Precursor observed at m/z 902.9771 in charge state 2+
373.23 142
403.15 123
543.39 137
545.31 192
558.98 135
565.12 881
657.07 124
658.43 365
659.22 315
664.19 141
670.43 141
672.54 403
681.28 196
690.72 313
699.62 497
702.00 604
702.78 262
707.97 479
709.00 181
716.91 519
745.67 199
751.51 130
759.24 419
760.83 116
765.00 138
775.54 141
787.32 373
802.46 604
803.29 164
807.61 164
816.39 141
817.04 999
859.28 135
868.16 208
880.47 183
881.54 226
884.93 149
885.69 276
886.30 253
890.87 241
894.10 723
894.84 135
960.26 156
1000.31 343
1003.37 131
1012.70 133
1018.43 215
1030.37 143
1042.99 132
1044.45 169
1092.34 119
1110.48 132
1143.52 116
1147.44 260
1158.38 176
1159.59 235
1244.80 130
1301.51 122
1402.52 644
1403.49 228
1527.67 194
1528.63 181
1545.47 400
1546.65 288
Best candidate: SNSNPFNKEELTAILK, firm
Modified residues: none | Elemental formula: C79H129N21O27 | Bonds covered: 12 of 15 | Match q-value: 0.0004 | Protein match: Chromodomain-helicase-DNA-binding protein 2 (CHD2, O14647) | Residues: 958-973 | Residues whose order the peaks leave open: P5-F6, K8-E9, L15-K16
Ions assigned:
m/z 373.23: y3
m/z 403.15: b4
m/z 545.31: y5
m/z 658.43: y6
m/z 681.28: b12²⁺
m/z 702.00: y12²⁺
m/z 716.91: b13²⁺
m/z 759.24: y13²⁺
m/z 787.32: y7
m/z 802.46: y14²⁺
m/z 859.28: y15²⁺
m/z 894.10: precursor-H2O²⁺
m/z 1000.31: b9-H2O
m/z 1018.43: b9
m/z 1044.45: y9
m/z 1147.44: b10
m/z 1158.38: y10
m/z 1402.52: y12
m/z 1403.49: y12 iso1
m/z 1527.67: b14-H2O
m/z 1545.47: b14
m/z 1546.65: b14 iso1

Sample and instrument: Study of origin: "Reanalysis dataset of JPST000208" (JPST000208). The sample was sourced from Homo sapiens. Experimental condition: material: cultured cells; health: colorectal cancer; mixed cell lines: SW480 (non-metastatic) and SW620 (metastatic). Protein cleavage by trypsin. Acquisition was done on LTQ Orbitrap Velos. Fragment m/z values are accurate only to about 0.5.